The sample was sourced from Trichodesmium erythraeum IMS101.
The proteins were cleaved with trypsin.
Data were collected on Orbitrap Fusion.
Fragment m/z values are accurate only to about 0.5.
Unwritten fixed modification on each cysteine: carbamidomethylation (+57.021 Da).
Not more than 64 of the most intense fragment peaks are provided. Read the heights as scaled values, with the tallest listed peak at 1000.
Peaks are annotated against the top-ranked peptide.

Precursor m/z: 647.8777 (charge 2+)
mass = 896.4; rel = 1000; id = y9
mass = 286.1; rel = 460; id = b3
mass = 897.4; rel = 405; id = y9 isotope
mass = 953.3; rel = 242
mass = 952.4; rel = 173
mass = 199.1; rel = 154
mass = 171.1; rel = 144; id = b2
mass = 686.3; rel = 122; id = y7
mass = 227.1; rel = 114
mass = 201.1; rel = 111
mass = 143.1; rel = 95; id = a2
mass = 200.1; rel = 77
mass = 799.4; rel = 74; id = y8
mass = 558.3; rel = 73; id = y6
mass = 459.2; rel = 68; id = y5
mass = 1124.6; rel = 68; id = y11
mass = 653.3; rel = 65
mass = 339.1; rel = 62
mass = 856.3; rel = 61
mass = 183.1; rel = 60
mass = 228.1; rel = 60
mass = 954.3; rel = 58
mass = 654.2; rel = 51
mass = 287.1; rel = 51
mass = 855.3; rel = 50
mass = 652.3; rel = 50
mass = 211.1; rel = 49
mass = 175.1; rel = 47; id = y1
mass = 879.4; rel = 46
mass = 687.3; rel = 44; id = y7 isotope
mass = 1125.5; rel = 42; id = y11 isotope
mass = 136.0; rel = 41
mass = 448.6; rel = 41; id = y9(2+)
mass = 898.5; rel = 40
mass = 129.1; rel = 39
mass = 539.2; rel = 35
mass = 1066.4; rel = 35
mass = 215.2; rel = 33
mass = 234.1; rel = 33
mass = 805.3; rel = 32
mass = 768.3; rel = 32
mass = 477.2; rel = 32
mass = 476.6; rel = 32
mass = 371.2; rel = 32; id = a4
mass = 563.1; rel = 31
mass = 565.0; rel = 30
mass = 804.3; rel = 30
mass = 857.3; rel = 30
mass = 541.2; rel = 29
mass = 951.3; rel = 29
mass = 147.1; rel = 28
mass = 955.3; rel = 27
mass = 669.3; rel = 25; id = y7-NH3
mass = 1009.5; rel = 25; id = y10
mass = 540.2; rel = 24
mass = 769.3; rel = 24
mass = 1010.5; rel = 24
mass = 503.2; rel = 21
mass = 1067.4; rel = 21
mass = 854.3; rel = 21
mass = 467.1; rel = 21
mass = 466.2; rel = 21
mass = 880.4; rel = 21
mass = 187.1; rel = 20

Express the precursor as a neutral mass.
1293.741 Da, from (m/z − 1.00728) × 2.

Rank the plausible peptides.
1. AVDIPIQVGGGLR - 0.99

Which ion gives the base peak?
The peak at m/z 896.4 comes from y9, that is, the last 9 residues (PIQVGGGLR), charge 1+.

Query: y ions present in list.
y1, y5, y6, y7, y8, y9, y10 and y11.

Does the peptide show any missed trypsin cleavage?
No missed sites.